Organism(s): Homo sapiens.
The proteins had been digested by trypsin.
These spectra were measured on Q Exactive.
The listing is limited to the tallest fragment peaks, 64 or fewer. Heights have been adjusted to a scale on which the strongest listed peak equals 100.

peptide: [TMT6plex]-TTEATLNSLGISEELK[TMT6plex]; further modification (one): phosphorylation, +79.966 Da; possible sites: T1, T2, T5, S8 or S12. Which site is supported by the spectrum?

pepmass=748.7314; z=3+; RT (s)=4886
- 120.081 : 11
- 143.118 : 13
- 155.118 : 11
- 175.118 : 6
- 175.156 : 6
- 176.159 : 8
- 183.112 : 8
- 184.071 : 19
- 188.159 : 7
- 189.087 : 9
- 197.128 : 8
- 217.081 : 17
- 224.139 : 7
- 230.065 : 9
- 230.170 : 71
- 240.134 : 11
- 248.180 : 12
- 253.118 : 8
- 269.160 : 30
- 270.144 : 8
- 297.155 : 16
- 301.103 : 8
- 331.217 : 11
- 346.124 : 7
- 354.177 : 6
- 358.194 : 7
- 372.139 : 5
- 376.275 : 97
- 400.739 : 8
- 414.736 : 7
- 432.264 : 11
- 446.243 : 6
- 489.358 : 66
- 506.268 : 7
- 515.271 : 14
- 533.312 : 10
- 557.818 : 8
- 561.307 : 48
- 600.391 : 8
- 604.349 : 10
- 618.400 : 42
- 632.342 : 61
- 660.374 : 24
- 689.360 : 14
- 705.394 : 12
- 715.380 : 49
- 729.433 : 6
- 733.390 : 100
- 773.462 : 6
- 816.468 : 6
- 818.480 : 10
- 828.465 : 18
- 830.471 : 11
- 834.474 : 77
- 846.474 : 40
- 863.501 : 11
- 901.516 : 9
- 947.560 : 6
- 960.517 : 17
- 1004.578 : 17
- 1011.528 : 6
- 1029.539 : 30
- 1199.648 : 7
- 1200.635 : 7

Site: S8. Peptide: [TMT6plex]-TTEATLNS[Phospho]LGISEELK[TMT6plex]. On the basis of b(5) at 733.390, b(6) at 846.474 and b(7) at 960.517, the site that fits is S8, not T5. The modification must be on S8, not on S12, to fit y(5) at 834.474, y(6) at 947.560 and y(7) at 1004.578. For b(3) at 561.307, b(4) at 632.342 and b(5) at 733.390, S8 gives a match and placement on T2 gives none.

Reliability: confident
Annotation: 376.275 (y(1)), 489.358 (y(2)), 618.400 (y(3)), 834.474 (y(5)), 947.560 (y(6)), 1004.578 (y(7)), 331.217 (b(1)), 432.264 (b(2)), 561.307 (b(3)), 632.342 (b(4)), 733.390 (b(5)), 846.474 (b(6)), 960.517 (b(7)), 600.391 (y(3)-18), 729.433 (y(4)-18), 816.468 (y(5)-18), 715.380 (b(5)-18), 828.465 (b(6)-18), 1029.539 (b(8)-98), 1199.648 (b(10)-98), 533.312 (a(3)), 604.349 (a(4)), 705.394 (a(5)), 818.480 (a(6)), 189.087 (internal SE-28), 217.081 (internal SE), 346.124 (internal SEE), 230.170 (cleaved tag)